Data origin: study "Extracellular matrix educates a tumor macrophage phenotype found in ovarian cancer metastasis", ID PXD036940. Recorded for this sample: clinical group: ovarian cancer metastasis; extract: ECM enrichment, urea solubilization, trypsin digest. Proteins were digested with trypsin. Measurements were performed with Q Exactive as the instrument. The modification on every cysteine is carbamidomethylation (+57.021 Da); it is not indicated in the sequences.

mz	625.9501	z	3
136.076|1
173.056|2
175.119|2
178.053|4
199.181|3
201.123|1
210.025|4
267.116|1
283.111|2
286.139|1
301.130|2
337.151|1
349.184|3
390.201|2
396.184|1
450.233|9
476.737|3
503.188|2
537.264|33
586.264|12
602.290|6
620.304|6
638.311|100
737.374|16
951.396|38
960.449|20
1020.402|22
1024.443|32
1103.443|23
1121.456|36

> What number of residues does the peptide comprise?
The peptide has 16 residues.

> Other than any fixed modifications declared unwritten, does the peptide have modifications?
Yes. Present: carbamylation on the N-terminus.

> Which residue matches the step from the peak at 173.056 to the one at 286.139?
The observed gap, 113.083, agrees with the residue mass of leucine or isoleucine (L/I), 113.084.

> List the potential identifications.
1) (carb)-ELYHYSDSTVTSTSSR, probability 90%

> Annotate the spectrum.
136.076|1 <imm(Y)>
173.056|2 <b1>
175.119|2 <y1>
178.053|4 <n/a>
199.181|3 <n/a>
201.123|1 <TV internal>
210.025|4 <n/a>
267.116|1 <n/a>
283.111|2 <n/a>
286.139|1 <b2>
301.130|2 <YH internal>
337.151|1 <n/a>
349.184|3 <y3>
390.201|2 <n/a>
396.184|1 <n/a>
450.233|9 <y4>
476.737|3 <n/a>
503.188|2 <HYSD internal>
537.264|33 <y5>
586.264|12 <b4>
602.290|6 <n/a>
620.304|6 <y6-H2O>
638.311|100 <y6>
737.374|16 <y7>
951.396|38 <b7>
960.449|20 <n/a>
1020.402|22 <b8-H2O>
1024.443|32 <n/a>
1103.443|23 <n/a>
1121.456|36 <b9-H2O>

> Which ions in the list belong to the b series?
b1, b2, b4 and b7.